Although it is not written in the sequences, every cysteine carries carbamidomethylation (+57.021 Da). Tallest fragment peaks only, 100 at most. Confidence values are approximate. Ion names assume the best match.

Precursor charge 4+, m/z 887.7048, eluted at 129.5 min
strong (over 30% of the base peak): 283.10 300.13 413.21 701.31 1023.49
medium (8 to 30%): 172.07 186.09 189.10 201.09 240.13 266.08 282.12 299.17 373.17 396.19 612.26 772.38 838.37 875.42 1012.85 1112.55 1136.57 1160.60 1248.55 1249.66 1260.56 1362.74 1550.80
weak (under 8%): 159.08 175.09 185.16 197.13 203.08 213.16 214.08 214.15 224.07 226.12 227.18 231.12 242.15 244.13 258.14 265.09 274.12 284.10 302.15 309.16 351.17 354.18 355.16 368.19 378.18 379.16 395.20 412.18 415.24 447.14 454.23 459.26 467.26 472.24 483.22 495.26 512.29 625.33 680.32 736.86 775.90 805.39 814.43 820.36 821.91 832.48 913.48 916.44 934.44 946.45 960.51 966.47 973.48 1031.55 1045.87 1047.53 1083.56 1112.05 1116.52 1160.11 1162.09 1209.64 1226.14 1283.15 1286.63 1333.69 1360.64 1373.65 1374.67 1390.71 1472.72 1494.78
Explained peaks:
  159.08 int(GT)
  172.07 b2
  185.16 int(LV-CO)
  186.09 int(GQ)
  201.09 y2-H2O
  213.16 int(LV)
  214.15 int(QL-CO)
  227.18 int(LL)
  240.13 int(VGT-H2O)
  242.15 int(QL)
  244.13 int(DK)
  258.14 int(VGT)
  282.12 b3-H2O
  283.10 b3-NH3
  299.17 int(GQL)
  300.13 b3
  302.15 int(LGM)
  373.17 int(GTVD)
  395.20 b4-H2O
  396.19 b4-NH3
  412.18 int(PGEQ)
  413.21 b4
  415.24 int(LLGM)
  447.14 int(TDDD)
  483.22 int(PGEQA)
  495.26 b5-NH3
  612.26 int(PGEQAE)
  625.33 y12++
  701.31 y7
  775.90 y15++
  820.36 y8-H2O
  838.37 y8
  966.47 y9
  1012.85 y29+++
  1023.49 y10
  1045.87 y30+++
  1083.56 y31+++
  1112.05 y21++
  1112.55 y21++ iso1
  1136.57 y11
  1249.66 y12
  1283.15 y24++
  1362.74 y13
  1550.80 y15
Candidate: NGQLVGTVDVDKVTDDDLLGMIILGKHPGEQAEA (90%)
Mods: none | Elemental formula: C152H251N41O54S | Calculated mass: 3546.7876 Da | Precursor mass error: +0.7 ppm | Bond coverage: 14 of 33 | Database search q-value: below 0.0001 | Taxon: Ruegeria pomeroyi

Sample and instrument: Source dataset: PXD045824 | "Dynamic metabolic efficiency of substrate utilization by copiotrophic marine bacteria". Organisms in this study: Alteromonas macleodii and Ruegeria pomeroyi DSS-3. The sample: strain: DSS-3; material: cells; medium: glucose + acetate. The protease here was trypsin. The instrument was Orbitrap Fusion.